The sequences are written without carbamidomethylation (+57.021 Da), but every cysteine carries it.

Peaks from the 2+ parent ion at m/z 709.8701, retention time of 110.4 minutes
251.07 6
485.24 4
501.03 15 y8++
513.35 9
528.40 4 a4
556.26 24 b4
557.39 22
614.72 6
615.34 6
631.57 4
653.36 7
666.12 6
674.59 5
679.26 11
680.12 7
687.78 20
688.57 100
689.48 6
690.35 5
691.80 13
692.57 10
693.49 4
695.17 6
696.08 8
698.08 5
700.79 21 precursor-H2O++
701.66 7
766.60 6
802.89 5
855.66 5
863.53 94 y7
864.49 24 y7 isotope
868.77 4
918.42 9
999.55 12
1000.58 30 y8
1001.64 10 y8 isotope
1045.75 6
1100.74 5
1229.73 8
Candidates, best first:
#1 [Carbamyl]-FDIHPIYITEK - 0.85
Modifications: carbamylation on the N-terminus
Chemical formula: C67H99N15O19
Theoretical neutral mass: 1417.7242 Da
Precursor error: +1.0 ppm
Backbone bonds with an ion: 2 of 10
Order taken from the database: F1-I3, P5-K11

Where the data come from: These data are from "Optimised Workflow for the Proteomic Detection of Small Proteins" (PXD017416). The analysed material came from Bacillus subtilis subsp. subtilis str. 168. Enzyme: trypsin. Fragmented using CID. The fragment scans are low resolution (about ±0.5 m/z).